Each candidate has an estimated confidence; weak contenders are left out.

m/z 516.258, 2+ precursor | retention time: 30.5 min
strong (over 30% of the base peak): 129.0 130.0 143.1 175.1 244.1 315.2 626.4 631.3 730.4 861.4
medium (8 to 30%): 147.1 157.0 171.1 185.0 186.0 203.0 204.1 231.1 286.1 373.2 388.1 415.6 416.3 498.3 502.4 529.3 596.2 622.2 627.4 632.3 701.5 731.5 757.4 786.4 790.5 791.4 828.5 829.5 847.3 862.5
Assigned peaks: 143.1 -> a2 | 147.1 -> y1 | 171.1 -> b2 | 244.1 -> y2 | 373.2 -> y3 | 631.3 -> y5 | 632.3 -> y5 isotope | 730.4 -> y6 | 731.5 -> y6 isotope | 861.4 -> y7 | 862.5 -> y7 isotope
Suggested sequence: AVMVEEEPK
Match confidence: 99%
Elemental formula: C44H74N10O16S | Intensity explained: 41% | Observed mass: 1030.501 Da

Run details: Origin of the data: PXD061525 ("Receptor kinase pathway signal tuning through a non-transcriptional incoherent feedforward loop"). Sample from Arabidopsis thaliana. Protease used: trypsin. The measurements were made on Orbitrap Fusion. Fragment masses are of low resolution, good to about 0.5 m/z.